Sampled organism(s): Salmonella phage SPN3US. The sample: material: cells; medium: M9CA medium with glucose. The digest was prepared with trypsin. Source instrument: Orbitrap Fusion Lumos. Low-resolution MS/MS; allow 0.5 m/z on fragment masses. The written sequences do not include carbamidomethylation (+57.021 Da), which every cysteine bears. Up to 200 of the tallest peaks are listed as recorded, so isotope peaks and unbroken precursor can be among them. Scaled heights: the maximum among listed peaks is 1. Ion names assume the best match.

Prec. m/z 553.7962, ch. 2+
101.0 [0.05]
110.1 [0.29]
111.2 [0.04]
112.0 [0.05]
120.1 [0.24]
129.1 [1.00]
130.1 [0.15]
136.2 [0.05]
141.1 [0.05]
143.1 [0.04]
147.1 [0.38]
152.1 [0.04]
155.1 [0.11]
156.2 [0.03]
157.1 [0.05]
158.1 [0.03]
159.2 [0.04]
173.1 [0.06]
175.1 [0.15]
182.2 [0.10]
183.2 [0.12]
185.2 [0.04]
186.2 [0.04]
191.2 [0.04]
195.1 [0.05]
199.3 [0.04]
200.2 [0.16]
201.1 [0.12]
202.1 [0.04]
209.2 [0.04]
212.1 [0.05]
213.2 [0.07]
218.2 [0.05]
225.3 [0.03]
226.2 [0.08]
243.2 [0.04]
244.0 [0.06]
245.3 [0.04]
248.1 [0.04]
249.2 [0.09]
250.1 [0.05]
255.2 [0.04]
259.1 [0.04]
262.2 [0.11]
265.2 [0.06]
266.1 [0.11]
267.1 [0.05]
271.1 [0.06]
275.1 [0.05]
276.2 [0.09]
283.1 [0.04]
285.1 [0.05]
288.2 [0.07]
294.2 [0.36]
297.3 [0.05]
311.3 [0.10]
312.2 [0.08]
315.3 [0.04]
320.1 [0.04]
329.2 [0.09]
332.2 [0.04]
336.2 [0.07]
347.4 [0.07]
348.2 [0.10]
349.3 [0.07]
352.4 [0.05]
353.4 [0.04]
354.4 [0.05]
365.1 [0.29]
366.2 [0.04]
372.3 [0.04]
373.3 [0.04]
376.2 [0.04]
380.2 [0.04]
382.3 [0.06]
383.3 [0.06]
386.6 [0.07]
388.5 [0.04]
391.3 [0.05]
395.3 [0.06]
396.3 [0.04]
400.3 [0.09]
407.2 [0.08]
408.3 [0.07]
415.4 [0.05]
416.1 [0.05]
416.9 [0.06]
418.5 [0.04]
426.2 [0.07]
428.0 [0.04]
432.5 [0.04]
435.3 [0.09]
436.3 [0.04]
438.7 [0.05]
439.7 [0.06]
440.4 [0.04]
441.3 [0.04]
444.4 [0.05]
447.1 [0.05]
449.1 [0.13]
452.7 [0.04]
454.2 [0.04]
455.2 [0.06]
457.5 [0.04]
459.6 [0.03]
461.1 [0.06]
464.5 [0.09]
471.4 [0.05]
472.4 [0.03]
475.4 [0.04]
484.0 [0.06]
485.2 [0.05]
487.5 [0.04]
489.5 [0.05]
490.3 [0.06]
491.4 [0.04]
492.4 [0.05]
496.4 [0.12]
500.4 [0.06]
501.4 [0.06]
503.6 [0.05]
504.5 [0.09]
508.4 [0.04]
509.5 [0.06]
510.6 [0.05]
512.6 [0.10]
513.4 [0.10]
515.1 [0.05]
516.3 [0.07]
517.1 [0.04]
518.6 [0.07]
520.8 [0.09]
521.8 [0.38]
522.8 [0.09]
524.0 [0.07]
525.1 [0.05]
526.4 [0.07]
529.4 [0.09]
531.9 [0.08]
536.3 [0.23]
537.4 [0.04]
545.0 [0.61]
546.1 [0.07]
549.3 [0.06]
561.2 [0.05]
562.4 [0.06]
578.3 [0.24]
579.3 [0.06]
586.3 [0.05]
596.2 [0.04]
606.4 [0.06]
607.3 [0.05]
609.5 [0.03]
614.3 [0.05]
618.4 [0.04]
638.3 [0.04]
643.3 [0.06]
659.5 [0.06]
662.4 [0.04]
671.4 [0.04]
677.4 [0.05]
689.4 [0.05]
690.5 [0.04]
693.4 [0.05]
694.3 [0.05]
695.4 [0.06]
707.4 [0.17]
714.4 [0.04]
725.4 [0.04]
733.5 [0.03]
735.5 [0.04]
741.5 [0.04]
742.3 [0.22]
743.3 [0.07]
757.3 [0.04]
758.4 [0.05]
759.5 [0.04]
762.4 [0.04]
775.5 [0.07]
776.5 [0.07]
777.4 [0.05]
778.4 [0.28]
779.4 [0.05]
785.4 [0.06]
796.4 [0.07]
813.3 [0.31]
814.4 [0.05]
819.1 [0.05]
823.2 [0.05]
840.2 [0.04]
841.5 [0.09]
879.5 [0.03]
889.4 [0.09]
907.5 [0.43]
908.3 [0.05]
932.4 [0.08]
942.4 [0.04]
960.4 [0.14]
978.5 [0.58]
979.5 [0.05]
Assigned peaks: 147.1 = y1, 294.2 = y2, 365.1 = y3, 464.5 = y4, 578.3 = y6, 707.4 = y7, 778.4 = y8, 907.5 = y9, 978.5 = y10, 200.2 = b2, 329.2 = b3, 400.3 = b4, 529.4 = b5, 586.3 = b6, 643.3 = b7, 742.3 = b8, 813.3 = b9, 960.4 = b10, 129.1 = y1-18, 276.2 = y2-18, 348.2 = y3-17, 889.4 = y9-18, 182.2 = b2-18, 183.2 = b2-17, 311.3 = b3-18, 545.0 = prec-18(2+), 120.1 = imm F, 366.2 = y3 isotope, 579.3 = y6 isotope, 743.3 = b8 isotope, 779.4 = y8 isotope, 814.4 = b9 isotope, 908.3 = y9 isotope, 979.5 = y10 isotope
Top hit: KAEAEGGVAFK
Assignment confidence: 99%
Modifications: none
Molecular formula: C49H79N13O16
Theoretical neutral mass: 1105.5768 Da
Matched intensity: 41%
Cleavages seen: 10 of 10
From protein: YdgH/BhsA/McbA-like domain-containing protein (SPN3US_0172, G5DER5)
Position in protein: 39-49
Precursor neutral mass: 1105.578 Da
Order not shown by the fragments: none